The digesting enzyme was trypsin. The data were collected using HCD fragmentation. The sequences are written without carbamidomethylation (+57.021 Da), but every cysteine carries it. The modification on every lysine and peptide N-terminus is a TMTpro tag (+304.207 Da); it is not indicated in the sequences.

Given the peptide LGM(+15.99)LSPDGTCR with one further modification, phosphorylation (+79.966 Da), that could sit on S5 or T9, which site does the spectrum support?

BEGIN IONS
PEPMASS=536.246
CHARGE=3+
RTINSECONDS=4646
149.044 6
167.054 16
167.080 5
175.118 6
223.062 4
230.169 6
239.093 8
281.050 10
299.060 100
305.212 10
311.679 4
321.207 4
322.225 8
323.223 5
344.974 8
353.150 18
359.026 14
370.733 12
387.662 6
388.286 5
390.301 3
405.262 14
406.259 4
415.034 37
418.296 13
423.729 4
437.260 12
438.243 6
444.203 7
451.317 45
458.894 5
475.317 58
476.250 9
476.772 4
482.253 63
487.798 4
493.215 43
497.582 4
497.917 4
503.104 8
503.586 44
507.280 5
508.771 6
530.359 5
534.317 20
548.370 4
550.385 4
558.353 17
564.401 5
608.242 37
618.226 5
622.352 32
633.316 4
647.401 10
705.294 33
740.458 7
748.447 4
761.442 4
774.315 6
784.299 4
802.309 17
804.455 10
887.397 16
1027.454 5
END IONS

The ion evidence from y4 at 493.215, y5 at 608.242 and y6 at 705.294 matches a modified S5 and not a modification on T9. S5 bears the modification, and the peptide is LGM(+15.99)LS(+79.97)PDGTCR.

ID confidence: 99%
Annotation:
mz,ion
175.118,y1
493.215,y4
608.242,y5
705.294,y6
353.150,y6++
418.296,b1
475.317,b2
622.352,b3
774.315,y7-H3PO4
387.662,y7-H3PO4++
887.397,y8-H3PO4
444.203,y8-H3PO4++
558.353,b3-CH4SO
804.455,b5-H3PO4
390.301,a1
503.586,prec-H3PO4+++
305.212,intact tag